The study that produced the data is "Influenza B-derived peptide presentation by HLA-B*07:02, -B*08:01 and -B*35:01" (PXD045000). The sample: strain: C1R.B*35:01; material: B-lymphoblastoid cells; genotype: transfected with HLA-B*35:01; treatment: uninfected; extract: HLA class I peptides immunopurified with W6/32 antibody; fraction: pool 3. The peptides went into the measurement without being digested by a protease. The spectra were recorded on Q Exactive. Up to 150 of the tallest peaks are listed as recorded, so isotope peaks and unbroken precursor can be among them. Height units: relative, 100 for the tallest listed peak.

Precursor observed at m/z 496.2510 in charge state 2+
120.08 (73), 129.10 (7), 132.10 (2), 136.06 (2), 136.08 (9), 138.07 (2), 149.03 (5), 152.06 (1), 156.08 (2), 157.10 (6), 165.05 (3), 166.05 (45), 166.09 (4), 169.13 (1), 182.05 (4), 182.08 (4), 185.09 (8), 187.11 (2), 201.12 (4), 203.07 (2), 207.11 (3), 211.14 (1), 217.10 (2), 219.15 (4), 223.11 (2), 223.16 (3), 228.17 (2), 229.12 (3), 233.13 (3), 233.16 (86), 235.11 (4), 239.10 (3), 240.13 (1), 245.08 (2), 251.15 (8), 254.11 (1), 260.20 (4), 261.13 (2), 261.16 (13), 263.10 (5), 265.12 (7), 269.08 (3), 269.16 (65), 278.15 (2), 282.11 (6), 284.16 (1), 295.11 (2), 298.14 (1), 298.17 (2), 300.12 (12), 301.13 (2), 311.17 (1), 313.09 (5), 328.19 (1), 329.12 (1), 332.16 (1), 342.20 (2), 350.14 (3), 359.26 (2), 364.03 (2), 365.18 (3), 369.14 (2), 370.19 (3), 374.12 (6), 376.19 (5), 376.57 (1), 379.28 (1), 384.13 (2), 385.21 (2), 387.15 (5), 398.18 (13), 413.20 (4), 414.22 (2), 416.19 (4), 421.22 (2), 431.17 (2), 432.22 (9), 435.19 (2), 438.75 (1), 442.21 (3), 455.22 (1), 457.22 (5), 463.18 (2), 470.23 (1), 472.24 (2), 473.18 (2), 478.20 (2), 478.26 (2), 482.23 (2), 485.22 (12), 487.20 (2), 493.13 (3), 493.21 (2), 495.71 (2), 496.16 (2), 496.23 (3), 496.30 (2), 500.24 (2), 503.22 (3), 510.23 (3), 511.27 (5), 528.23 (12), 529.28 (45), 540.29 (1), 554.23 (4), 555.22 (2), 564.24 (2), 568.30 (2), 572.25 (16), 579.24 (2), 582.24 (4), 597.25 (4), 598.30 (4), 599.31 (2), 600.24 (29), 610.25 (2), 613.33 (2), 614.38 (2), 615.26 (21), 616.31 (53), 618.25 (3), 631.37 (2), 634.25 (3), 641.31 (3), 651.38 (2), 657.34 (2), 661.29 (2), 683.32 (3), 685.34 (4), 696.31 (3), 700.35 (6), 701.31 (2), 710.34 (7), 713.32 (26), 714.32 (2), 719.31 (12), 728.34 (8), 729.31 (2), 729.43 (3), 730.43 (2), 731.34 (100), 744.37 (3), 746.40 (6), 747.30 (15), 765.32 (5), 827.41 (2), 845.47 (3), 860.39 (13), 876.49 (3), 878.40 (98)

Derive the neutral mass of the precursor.
990.487 Da. Working: subtract the proton mass 1.00728 from the m/z, then multiply by 2.

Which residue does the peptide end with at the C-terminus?
That is leucine or isoleucine (L/I).

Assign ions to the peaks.
y1 (132.10), y2 (269.16), y3 (432.22), y4 (529.28), y5 (616.31), y6 (731.34), y7 (878.40), b2 (261.16), b3 (376.19), b7 (860.39), y2-H2O (251.15), y4-H2O (511.27), y5-H2O (598.30), y6-H2O (713.32), a2 (233.16), int(SP-CO) (157.10), int(SP) (185.09), int(DS) (203.07), int(FD-CO) (235.11), int(FD) (263.10), int(DSP-H2O) (282.11), int(DSP) (300.12), int(YH) (301.13), int(FDS) (350.14), int(PYH) (398.18), int(DSPY) (463.18), int(SPYH) (485.22), immonium Y (136.08)

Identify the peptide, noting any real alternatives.
IFDSPYHL - secure, 99%

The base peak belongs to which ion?
The m/z 731.34 peak is y6, meaning the last 6 residues (DSPYHL), charge 1+.